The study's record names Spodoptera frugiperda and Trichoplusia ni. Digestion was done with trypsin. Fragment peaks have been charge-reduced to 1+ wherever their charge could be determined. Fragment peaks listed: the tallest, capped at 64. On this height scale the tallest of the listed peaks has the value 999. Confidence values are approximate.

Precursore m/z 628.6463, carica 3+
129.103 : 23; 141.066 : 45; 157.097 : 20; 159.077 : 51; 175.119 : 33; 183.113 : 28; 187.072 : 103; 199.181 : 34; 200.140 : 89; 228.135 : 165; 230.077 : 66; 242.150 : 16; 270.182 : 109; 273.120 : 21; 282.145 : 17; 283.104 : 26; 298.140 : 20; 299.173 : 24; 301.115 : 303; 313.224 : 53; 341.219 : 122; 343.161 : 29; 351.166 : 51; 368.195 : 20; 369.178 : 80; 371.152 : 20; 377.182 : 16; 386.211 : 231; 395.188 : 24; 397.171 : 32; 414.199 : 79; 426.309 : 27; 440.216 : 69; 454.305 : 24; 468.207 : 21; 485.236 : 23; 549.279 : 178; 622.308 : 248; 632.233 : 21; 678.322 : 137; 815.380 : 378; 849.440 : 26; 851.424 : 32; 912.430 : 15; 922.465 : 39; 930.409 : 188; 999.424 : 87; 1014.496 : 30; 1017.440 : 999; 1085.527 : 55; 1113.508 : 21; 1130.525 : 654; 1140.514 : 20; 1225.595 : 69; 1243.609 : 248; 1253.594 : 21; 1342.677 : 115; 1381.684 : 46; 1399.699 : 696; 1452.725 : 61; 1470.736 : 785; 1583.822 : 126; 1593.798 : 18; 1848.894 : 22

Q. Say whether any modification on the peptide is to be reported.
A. No modification to report.

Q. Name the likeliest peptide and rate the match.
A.
1. ADNLAGVLISDHEYPNR (99%)

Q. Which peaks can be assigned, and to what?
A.
129.103  int(GV-CO)
157.097  int(GV)
159.077  a2
175.119  y1
187.072  b2
200.140  int(NL-CO)
228.135  int(NL)
230.077  int(DN)
242.150  int(LAG)
270.182  int(GVL)
273.120  a3
283.104  b3-H2O
299.173  int(NLA)
301.115  b3
341.219  int(LAGV)
343.161  int(DNL)
386.211  y3
397.171  b4-NH3
414.199  b4
468.207  b5-NH3
485.236  b5
549.279  y4
622.308  y10++
678.322  y5
815.380  y6
849.440  y15++
930.409  y7
999.424  y8-H2O
1017.440  y8
1130.525  y9
1225.595  y10-H2O
1243.609  y10
1342.677  y11
1381.684  y12-H2O
1399.699  y12
1452.725  y13-H2O
1470.736  y13
1583.822  y14